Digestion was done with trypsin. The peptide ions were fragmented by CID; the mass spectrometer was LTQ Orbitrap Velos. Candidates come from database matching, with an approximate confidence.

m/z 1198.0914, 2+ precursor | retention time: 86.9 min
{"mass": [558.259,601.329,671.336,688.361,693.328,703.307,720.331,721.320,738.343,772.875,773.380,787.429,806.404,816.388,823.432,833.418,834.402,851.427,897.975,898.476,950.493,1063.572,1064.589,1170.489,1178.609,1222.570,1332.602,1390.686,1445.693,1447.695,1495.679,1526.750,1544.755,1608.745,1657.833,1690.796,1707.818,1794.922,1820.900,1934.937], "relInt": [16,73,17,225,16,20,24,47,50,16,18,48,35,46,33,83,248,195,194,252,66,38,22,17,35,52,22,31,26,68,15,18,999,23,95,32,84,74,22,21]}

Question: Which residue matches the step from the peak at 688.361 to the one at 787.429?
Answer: It works out to 99.068, which fits valine (V) (residue mass 99.068).

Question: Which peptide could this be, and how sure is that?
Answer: SPLYNYLPGPDDIYVSPSQ(deam)IR - 0.95

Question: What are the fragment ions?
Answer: 1544.755 y14, 834.402 b7-NH3, 688.361 y6, 851.427 b7, 1657.833 y15, 1707.818 b15, 833.418 b7-H2O, 601.329 y5, 1447.695 y13, 950.493 y8, 738.343 b6, 787.429 y7, 721.320 b6-NH3, 1063.572 y9, 1178.609 y10, 823.432 a7, 1690.796 b15-NH3, 1390.686 y12, 1445.693 b13, 720.331 b6-H2O, 1608.745 b14, 1820.900 y16, 1332.602 b12, 1934.937 y17, 773.380 y14++ 13C, 1526.750 y14-H2O, 671.336 y6-NH3, 558.259 b5-NH3, 772.875 y14++

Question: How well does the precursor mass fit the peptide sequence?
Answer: The m/z calculates to 1198.0944, so the error is -2.5 ppm.

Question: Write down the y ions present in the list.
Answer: y5, y6, y7, y8, y9, y10, y12, y13, y14, y15, y16 and y17.

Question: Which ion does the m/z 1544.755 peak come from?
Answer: What appears at m/z 1544.755 is y14, namely the last 14 residues (PGPDDIYVSPSQIR), charge 1+.